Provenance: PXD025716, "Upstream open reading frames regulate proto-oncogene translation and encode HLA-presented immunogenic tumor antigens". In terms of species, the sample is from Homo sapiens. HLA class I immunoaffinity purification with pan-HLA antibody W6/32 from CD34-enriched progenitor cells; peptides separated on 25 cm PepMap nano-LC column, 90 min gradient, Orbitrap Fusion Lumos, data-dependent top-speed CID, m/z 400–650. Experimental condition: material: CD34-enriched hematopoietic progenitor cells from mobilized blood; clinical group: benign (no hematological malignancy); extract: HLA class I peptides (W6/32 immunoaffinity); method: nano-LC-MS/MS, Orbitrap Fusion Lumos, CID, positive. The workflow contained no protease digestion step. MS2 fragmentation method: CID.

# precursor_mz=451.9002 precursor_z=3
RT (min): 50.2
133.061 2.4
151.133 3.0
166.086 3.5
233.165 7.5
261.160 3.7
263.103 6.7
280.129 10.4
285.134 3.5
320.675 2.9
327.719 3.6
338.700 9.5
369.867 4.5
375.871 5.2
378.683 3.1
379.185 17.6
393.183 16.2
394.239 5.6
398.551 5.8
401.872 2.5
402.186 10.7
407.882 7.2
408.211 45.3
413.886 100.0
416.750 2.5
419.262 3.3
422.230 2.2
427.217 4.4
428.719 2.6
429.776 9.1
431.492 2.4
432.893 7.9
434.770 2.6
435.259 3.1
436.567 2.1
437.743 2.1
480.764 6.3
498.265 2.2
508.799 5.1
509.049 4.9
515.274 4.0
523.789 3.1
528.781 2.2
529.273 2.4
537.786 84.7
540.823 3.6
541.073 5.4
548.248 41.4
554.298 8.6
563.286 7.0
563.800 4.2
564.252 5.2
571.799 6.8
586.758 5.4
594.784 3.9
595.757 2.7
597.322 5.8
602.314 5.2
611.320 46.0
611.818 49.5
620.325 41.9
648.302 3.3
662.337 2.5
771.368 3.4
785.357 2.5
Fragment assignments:
y1: 133.061
y2: 280.129
y4: 564.252
y7(2+): 498.265
y8(2+): 571.799
y9(2+): 620.325
y9(3+): 413.886
y10(3+): 432.893
b5: 515.274
b6: 662.337
b9(2+): 537.786
b10(2+): 611.320
y2-NH3: 263.103
y8-NH3(2+): 563.286
y9-NH3(2+): 611.818
b9-H2O(2+): 528.781
b9-NH3(2+): 529.273
b10-H2O(2+): 602.314
int FH: 285.134
Top candidate: GGPFRFKFHFN 99%
Calculated monoisotopic mass: 1352.6778 Da
Mass error: +0.7 ppm
Explained intensity: 56%
Bonds covered: 9 of 10
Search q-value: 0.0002
Protein match: DnaJ homolog subfamily C member 3 (DNAJC3, Q13217)
Protein positions: 494-504
Protein's organism: Homo sapiens
Order taken from the database: F8-H9